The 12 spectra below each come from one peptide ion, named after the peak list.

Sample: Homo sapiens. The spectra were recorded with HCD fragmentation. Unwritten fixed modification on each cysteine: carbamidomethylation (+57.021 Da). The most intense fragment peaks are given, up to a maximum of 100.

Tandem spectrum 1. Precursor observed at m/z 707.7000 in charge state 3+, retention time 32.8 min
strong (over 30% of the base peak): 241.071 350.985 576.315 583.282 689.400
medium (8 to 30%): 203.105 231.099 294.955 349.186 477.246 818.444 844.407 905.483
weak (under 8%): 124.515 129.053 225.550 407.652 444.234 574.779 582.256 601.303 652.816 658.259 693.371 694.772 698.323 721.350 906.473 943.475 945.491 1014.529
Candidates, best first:
* TEELNKEVASNSELVQSSR with an M+1 precursor [good, 90%]
Modifications: none
Molecular formula: C86H146N26O36
Peak labels:
a2: 203.11
b2: 231.10
y3: 349.19
y8-H2O++: 444.23
y4: 477.25
y5: 576.32
y6: 689.40
y7: 818.44
b7: 844.41
y8: 905.48
b8: 943.48
y17++: 945.49

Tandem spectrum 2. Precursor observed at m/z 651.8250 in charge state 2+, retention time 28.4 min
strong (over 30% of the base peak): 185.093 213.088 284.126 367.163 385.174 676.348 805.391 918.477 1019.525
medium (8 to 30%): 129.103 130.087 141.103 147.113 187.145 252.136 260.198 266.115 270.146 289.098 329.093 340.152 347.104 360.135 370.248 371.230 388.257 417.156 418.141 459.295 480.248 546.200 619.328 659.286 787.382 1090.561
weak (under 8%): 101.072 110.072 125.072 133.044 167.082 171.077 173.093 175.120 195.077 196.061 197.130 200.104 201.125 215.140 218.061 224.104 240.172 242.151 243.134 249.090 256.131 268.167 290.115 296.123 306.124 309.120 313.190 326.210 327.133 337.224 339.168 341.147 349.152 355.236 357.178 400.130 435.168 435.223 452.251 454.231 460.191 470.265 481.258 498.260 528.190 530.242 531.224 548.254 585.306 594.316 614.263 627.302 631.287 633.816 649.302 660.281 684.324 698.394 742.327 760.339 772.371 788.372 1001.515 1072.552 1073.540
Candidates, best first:
* DPATIEGCAQLK [firm, 99%]
Modifications: only the fixed ones
Molecular formula: C54H91N15O20S
Peak labels:
Q immonium: 101.07
y1-H2O: 129.10
y1-NH3: 130.09
C(cam) immonium: 133.04
y1: 147.11
int. AT: 173.09
a2: 185.09
int. TI-CO: 187.15
b2-H2O: 195.08
int. TI-H2O: 197.13
int. AQ: 200.10
b2: 213.09
int. TI: 215.14
int. GC: 218.06
int. QL: 242.15
int. IE: 243.13
int. PAT-H2O: 252.14
a3: 256.13
y2: 260.20
b3-H2O: 266.12
int. PAT: 270.15
b3: 284.13
int. GCA: 289.10
int. AQL: 313.19
int. EGC-H2O: 329.09
int. EGC: 347.10
a4: 357.18
int. CAQ: 360.14
b4-H2O: 367.16
y3-H2O: 370.25
y3-NH3: 371.23
b4: 385.17
y3: 388.26
int. GCAQ: 417.16
int. EGCA: 418.14
y4: 459.30
int. IEGC: 460.19
a5: 470.27
b5-H2O: 480.25
b5: 498.26
y11-H2O++: 585.31
y11++: 594.32
y5: 619.33
b6: 627.30
y6: 676.35
b7: 684.32
y7-H2O: 787.38
y7-NH3: 788.37
y7: 805.39
y8: 918.48
y9-H2O: 1001.52
y9: 1019.53
y10-H2O: 1072.55
y10-NH3: 1073.54
y10: 1090.56

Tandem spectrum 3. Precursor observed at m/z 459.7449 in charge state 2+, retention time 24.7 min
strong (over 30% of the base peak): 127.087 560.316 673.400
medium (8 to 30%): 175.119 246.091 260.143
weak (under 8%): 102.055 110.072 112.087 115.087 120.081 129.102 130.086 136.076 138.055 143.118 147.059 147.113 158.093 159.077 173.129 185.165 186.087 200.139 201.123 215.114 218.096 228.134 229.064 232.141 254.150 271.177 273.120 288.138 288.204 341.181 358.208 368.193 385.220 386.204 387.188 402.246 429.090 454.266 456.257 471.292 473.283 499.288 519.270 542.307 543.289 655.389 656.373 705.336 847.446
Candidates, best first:
* [Carbamyl]-AMLSANIR [firm, 99%]
Modifications: carbamylation on the N-terminus
Molecular formula: C37H67N13O12S
Peak labels:
R-NH3 immonium: 112.09
y1-NH3: 158.09
int. SA: 159.08
int. LS-CO: 173.13
y1: 175.12
int. AN: 186.09
int. NI-CO: 200.14
int. LS: 201.12
a2: 218.10
int. NI: 228.13
b2: 246.09
y2-NH3: 271.18
int. SAN: 273.12
y2: 288.20
y3-NH3: 385.22
int. LSAN: 386.20
y3: 402.25
y4-NH3: 456.26
y4: 473.28
y5-H2O: 542.31
y5-NH3: 543.29
y5: 560.32
y6-H2O: 655.39
y6-NH3: 656.37
y6: 673.40

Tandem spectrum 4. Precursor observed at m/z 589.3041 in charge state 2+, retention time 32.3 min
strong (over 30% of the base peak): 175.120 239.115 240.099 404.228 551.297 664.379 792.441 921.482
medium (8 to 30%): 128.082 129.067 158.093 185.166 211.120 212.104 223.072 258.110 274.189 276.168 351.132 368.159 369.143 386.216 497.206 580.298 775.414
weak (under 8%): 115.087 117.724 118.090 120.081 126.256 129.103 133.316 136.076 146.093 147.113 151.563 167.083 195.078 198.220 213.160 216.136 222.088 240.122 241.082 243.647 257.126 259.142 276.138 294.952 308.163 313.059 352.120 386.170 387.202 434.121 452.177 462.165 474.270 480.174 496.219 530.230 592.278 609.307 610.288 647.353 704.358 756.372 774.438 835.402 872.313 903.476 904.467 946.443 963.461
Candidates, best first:
* QQEQLFQTR [firm, 99%]
Modifications: none
Molecular formula: C50H80N16O17
Peak labels:
F immonium: 120.08
y1-NH3: 158.09
y1: 175.12
b2-H2O: 239.12
b2-NH3: 240.10
b2: 257.13
int. QE: 258.11
y2-NH3: 259.14
int. FQ: 276.14
y2: 276.17
b3-H2O: 368.16
b3-NH3: 369.14
b3: 386.17
y3-H2O: 386.22
y3-NH3: 387.20
y3: 404.23
b4-H2O: 496.22
b4-NH3: 497.21
y4: 551.30
precursor-H2O++: 580.30
b5-H2O: 609.31
b5-NH3: 610.29
y5-NH3: 647.35
y5: 664.38
b6-H2O: 756.37
y6-H2O: 774.44
y6-NH3: 775.41
y6: 792.44
y7-H2O: 903.48
y7-NH3: 904.47
y7: 921.48

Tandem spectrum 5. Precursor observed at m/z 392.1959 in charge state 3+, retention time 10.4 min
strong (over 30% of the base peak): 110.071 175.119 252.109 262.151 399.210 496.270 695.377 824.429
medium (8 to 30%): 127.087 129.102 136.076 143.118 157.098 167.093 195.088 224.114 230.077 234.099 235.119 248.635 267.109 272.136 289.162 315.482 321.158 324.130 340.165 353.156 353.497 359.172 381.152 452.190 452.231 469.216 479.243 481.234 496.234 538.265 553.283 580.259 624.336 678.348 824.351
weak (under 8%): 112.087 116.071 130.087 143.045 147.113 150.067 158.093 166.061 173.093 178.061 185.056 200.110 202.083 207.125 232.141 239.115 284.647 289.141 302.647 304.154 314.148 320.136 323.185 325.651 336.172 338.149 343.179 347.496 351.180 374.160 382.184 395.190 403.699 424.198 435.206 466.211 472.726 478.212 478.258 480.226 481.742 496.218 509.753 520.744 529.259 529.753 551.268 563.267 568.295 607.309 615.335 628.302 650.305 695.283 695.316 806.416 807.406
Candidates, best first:
* VGGHEAQPHSR [firm, 99%]
Modifications: none
Molecular formula: C48H75N19O16
Peak labels:
H immonium: 110.07
R-NH3 immonium: 112.09
a2: 129.10
b2: 157.10
y1-NH3: 158.09
y1: 175.12
y3++: 200.11
y4++: 248.64
int. GGH: 252.11
y2: 262.15
y5-NH3++: 304.15
int. HEA-H2O: 320.14
y8+++: 321.16
a4: 323.19
int. GHE: 324.13
int. HEA: 338.15
b7++: 340.17
b4: 351.18
y10+++: 359.17
int. GGHE: 381.15
y3-NH3: 382.18
y3: 399.21
y7-H2O++: 403.70
a5: 452.23
y8-NH3++: 472.73
y4-H2O: 478.26
y4-NH3: 479.24
b5: 480.23
y8++: 481.23
y4: 496.27
y9++: 509.75
y10-H2O++: 529.26
y10-NH3++: 529.75
y10++: 538.27
b6: 551.27
y5-NH3: 607.31
y5: 624.34
y6-NH3: 678.35

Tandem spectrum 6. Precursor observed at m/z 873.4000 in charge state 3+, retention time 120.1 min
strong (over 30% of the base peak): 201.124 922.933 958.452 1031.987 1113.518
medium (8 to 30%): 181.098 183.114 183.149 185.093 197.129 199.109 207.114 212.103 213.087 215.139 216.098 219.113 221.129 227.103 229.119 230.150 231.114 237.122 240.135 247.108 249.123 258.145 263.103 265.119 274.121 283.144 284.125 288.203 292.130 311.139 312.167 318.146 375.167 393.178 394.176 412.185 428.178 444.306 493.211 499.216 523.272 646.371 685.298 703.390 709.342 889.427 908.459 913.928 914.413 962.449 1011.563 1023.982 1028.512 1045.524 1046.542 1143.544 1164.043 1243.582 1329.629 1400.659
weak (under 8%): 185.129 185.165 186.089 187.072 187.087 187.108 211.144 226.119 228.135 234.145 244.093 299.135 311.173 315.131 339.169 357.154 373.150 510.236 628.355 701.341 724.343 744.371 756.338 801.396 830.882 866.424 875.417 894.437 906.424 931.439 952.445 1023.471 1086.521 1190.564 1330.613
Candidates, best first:
* GSFTYFAPSNEAWDNLDSDIRRG [good, 90%]
Modifications: none
Molecular formula: C115H164N32O39
Peak labels:
int. PS: 185.09
int. LD-CO: 201.12
int. NE-CO: 216.10
int. FA: 219.11
int. FT-CO: 221.13
int. NL: 228.14
int. LD: 229.12
int. FT-H2O: 231.11
int. TY-CO: 237.12
int. NE: 244.09
int. TY-H2O: 247.11
int. FT: 249.12
int. TY: 265.12
b3-H2O: 274.12
int. YF-CO: 283.14
b3: 292.13
int. PSN: 299.14
int. YF: 311.14
int. NEA: 315.13
int. AWD: 373.15
b4-H2O: 375.17
b4: 393.18
int. FTY-H2O: 394.18
int. FTY: 412.19
int. PSNE: 428.18
int. PSNEA: 499.22
y9++: 523.27
b6-H2O: 685.30
y6: 703.39
y12++: 709.34
b7-H2O: 756.34
y14++: 830.88
y16-H2O++: 913.93
y16-NH3++: 914.41
y16++: 922.93
y17++: 958.45
y18-NH3++: 1023.47
y18-NH3++ M+1: 1023.98
y9-NH3: 1028.51
y18++: 1031.99
y19++: 1113.52
y10-NH3: 1143.54
y20++: 1164.04
y11-NH3: 1329.63
y12-NH3: 1400.66

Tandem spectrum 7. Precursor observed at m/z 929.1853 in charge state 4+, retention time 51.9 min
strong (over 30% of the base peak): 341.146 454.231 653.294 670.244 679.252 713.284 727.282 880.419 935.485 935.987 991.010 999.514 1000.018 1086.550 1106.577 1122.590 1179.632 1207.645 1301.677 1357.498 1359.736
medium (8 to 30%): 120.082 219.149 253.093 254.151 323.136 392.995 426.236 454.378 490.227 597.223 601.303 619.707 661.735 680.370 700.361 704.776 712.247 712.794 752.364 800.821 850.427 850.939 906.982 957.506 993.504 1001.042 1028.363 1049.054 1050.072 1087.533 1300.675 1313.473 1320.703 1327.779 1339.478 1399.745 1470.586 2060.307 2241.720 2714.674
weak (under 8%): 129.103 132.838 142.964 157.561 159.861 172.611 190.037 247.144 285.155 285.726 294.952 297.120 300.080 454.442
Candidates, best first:
* HDSEQDNSDNNTIFVQGLGENVTIESVADYFKQ [good, 90%]
Modifications: none
Molecular formula: C158H237N43O61
Peak labels:
F immonium: 120.08
b2: 253.09
int. VQG: 285.16
b5: 597.22
b11-H2O++: 619.71
b12-H2O++: 670.24
b12++: 679.25
y12++: 700.36
b6: 712.25
b13-NH3++: 727.28
b14-NH3++: 800.82
y15++: 850.43
y17++: 935.49
y17++ M+1: 935.99
y18++: 999.51
y18++ M+1: 1000.02
b9: 1028.36
y19++: 1049.05
y20++: 1122.59
y11: 1300.68
y11 M+1: 1301.68
b12-H2O: 1339.48
b12: 1357.50
y12: 1399.75
b13: 1470.59

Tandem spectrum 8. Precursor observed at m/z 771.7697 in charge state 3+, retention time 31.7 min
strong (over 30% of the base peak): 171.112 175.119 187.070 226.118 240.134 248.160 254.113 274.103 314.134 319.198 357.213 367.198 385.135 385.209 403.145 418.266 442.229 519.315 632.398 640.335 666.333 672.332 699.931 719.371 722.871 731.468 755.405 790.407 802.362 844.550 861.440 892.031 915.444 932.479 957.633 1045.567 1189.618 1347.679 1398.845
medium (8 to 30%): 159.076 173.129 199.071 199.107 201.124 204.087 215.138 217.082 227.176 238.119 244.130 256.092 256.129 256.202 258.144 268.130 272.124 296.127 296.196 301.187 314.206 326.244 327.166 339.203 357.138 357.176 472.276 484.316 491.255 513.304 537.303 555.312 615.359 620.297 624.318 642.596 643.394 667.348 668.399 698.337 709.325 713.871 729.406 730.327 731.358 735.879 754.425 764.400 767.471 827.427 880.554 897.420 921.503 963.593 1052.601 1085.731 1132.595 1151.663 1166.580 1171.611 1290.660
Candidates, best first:
* ADSEKPSSIPTDKLLVITVATK [firm, 99%]
Modifications: none
Molecular formula: C102H177N25O35
Peak labels:
a2: 159.08
b2: 187.07
y4-NH3++: 201.12
y2: 248.16
int. PSS-H2O: 254.11
b3-H2O: 256.09
int. PSS: 272.12
b3: 274.10
int. VIT-H2O: 296.20
y3-H2O: 301.19
int. PTD: 314.13
int. VIT: 314.21
y3: 319.20
int. LLV: 326.24
int. DKL: 357.21
b4-H2O: 385.14
int. PSSI: 385.21
b4: 403.15
y4: 418.27
int. SEKP: 442.23
y5: 519.32
int. PTDKL: 555.31
y6: 632.40
int. PTDKLL: 668.40
y13++: 699.93
y7: 731.47
b8: 802.36
y8: 844.55
y17++: 892.03
b9: 915.44
y9: 957.63
y10: 1085.73
y13: 1398.85

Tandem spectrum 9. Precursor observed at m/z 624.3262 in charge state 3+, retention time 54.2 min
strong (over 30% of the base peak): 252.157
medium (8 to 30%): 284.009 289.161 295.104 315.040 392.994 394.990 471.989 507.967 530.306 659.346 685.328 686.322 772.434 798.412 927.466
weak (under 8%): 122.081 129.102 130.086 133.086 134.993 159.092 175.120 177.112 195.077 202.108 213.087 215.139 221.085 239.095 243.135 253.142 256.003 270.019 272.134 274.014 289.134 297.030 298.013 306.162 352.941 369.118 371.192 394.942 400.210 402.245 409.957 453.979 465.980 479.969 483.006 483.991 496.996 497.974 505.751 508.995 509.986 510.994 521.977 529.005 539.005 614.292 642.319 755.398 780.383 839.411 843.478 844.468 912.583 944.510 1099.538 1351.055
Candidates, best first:
* RADVGDALETALEQLNR [firm, 99%]
Modifications: none
Molecular formula: C77H131N25O29
Peak labels:
y1: 175.12
y2-NH3: 272.13
y2: 289.16
int. LEQ: 371.19
y3: 402.25
b10-H2O++: 505.75
y4: 530.31
b6: 614.29
y5-NH3: 642.32
y5: 659.35
b7: 685.33
y6-NH3: 755.40
y6: 772.43
b8: 798.41
y7: 843.48
b9: 927.47
y8: 944.51
b11: 1099.54

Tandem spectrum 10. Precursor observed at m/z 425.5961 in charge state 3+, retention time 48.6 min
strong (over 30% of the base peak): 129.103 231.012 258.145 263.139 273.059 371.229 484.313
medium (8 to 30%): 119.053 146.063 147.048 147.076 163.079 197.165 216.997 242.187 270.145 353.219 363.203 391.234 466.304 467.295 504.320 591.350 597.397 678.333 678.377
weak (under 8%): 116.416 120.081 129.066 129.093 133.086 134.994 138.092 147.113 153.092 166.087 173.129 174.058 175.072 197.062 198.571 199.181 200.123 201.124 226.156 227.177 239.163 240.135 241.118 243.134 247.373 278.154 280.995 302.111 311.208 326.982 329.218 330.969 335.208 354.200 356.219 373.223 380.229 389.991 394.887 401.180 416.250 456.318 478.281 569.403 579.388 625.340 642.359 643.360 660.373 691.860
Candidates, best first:
* KELLLSSLKPF [firm, 99%]
Modifications: none
Molecular formula: C61H103N13O16
Peak labels:
F immonium: 120.08
int. SS-CO: 147.08
y1: 166.09
int. LS-CO: 173.13
int. SS: 175.07
int. LL-CO: 199.18
int. LS: 201.12
int. KP: 226.16
int. LL: 227.18
b2-H2O: 240.14
b2-NH3: 241.12
int. LK: 242.19
int. EL: 243.13
b2: 258.15
y2: 263.14
int. SLK-H2O: 311.21
int. SLK: 329.22
b3-H2O: 353.22
b3-NH3: 354.20
int. ELL: 356.22
b3: 371.23
y3-H2O: 373.22
y3: 391.23
int. SSLK: 416.25
a4: 456.32
b4-H2O: 466.30
b4: 484.31
y4: 504.32
a5: 569.40
b5-H2O: 579.39
y5: 591.35
b5: 597.40
y6-H2O: 660.37
y6: 678.38

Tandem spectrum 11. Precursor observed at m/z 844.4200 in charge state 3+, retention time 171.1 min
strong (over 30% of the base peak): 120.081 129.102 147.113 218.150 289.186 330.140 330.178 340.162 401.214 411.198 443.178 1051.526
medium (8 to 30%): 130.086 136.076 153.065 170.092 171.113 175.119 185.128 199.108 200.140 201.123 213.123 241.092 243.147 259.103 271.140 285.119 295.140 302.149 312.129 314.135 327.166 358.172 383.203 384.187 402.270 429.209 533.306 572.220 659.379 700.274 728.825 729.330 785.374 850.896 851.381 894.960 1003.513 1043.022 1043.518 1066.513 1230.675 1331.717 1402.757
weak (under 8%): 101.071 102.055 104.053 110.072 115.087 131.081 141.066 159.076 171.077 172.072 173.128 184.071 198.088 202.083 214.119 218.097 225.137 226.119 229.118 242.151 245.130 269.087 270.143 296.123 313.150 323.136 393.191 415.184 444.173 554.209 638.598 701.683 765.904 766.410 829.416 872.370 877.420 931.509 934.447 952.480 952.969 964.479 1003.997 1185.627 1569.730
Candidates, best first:
* ASGGGVPTDEEQATGLEREIMLAAK with an M+1 precursor [good, 90%]
Modifications: none
Molecular formula: C105H176N30O40S
Peak labels:
Q immonium: 101.07
E immonium: 102.06
M immonium: 104.05
y1-H2O: 129.10
y1-NH3: 130.09
a2: 131.08
b2-H2O: 141.07
y1: 147.11
b2: 159.08
int. GGG: 172.07
int. SGG-H2O: 184.07
b3-H2O: 198.09
y2-H2O: 200.14
y2-NH3: 201.12
int. SGG: 202.08
int. GGV: 214.12
y2: 218.15
int. SGGG: 259.10
int. GGGV: 271.14
y3: 289.19
int. PTD-H2O: 296.12
b5-H2O: 312.13
int. PTD: 314.14
b5: 330.14
int. QATG: 358.17
a6: 401.21
y4: 402.27
b6-H2O: 411.20
b6: 429.21
int. PTDE: 443.18
y5: 533.31
int. PTDEE: 572.22
int. PTDEEQ: 700.27
y16++: 894.96
y17++: 952.48
y19-NH3++: 1043.02
y19-NH3++ M+1: 1043.52
y19++: 1051.53
y11: 1230.68
y12: 1331.72
y13: 1402.76

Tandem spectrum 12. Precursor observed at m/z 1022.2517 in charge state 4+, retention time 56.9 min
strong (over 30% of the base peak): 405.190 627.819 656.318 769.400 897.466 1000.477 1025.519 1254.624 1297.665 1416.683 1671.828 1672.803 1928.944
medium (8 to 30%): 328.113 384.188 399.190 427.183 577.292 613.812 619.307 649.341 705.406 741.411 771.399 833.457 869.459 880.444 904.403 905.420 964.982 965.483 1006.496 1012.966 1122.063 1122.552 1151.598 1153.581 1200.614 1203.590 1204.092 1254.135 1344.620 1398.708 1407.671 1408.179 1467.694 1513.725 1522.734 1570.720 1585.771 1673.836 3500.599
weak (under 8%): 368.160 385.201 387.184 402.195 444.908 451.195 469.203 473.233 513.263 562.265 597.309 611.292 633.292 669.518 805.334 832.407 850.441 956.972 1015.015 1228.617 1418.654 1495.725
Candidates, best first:
* RM[Oxidation]TPPGIQQQTPDDVYSQVGTVSADTPPPHHGLQTSVQ [good, 90%]
Modifications: oxidation on M2
Molecular formula: C174H273N51O61S
Peak labels:
int. PDD: 328.11
b7++: 385.20
b3-H2O: 387.18
b3: 405.19
int. PDDV: 427.18
b9++: 513.26
b10++: 577.29
b11-NH3++: 619.31
b11++: 627.82
y12++: 649.34
b6: 656.32
b7-CH4SO: 705.41
a7: 741.41
b7: 769.40
b15-NH3++: 832.41
b8-CH4SO: 833.46
y8: 869.46
b8-NH3: 880.44
b8: 897.47
y19++: 964.98
y19++ M+1: 965.48
y9: 1006.50
b9: 1025.52
y22++: 1122.06
b10: 1153.58
y11: 1200.61
y23++: 1203.59
y23++ M+1: 1204.09
b11: 1254.62
y12: 1297.67
b25++: 1344.62
y13: 1398.71
y27-H2O++: 1407.67
y27-NH3++: 1408.18
y27++: 1416.68
y14-H2O: 1495.73
y14: 1513.73
y29-NH3++: 1522.73
y16: 1671.83
y19: 1928.94